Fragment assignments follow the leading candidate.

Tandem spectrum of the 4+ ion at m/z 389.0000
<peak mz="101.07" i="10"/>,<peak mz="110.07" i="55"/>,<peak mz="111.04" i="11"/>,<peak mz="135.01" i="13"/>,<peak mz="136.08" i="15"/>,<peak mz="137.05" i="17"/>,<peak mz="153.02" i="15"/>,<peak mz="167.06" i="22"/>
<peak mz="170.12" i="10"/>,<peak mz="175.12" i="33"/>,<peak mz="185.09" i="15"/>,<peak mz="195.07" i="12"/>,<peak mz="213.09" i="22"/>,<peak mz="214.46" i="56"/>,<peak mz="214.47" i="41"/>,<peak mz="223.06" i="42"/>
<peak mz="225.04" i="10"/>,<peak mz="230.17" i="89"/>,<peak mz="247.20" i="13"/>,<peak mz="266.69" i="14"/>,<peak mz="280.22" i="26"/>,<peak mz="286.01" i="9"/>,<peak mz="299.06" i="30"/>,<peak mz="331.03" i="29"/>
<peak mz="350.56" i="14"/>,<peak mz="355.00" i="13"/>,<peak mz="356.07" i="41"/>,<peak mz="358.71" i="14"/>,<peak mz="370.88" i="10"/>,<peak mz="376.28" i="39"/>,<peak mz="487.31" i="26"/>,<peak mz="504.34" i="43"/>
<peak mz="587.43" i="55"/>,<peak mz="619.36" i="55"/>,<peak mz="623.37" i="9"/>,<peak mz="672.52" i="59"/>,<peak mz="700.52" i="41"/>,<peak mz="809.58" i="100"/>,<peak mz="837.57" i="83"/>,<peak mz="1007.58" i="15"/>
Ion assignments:
m/z 101.07: immonium Q
m/z 110.07: immonium H
m/z 185.09: internal PD-28
m/z 213.09: internal PD
m/z 230.17: whole tag
m/z 350.56: b5(3+)
m/z 358.71: y4(2+)
m/z 376.28: y1
m/z 487.31: y2-17
m/z 504.34: y2
m/z 587.43: b1
m/z 619.36: y3
m/z 672.52: a2
m/z 700.52: b2
m/z 809.58: a3
m/z 837.57: b3
Interpretation: [TMT6plex]-K[TMT6plex]IHPDQK[TMT6plex] 0.99
Chemical formula: C62[13C]12H124N15[15N]3O17; Mass error: +0.2 ppm; Intensity explained: 59%; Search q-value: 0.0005; Protein match: RNA-binding protein 34 (RBM34, P42696); Species: Homo sapiens; Observed mass: 1551.971 Da

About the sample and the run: Taxon: Homo sapiens. Recorded for this sample: strain: iPSC line with NKX2-1 GFP and SFTPC tdTomato reporters; material: iPSC-derived alveolar epithelial type 2 cells; genotype: doxycycline-inducible KRAS G12D in AAVS1; extract: whole proteome; tmt mix: doxycycline vs vehicle. The protease used was trypsin. For these measurements the instrument was Q Exactive HF-X. These are deconvoluted peaks, so an ion of higher charge, the precursor included, can appear at its 1+ m/z.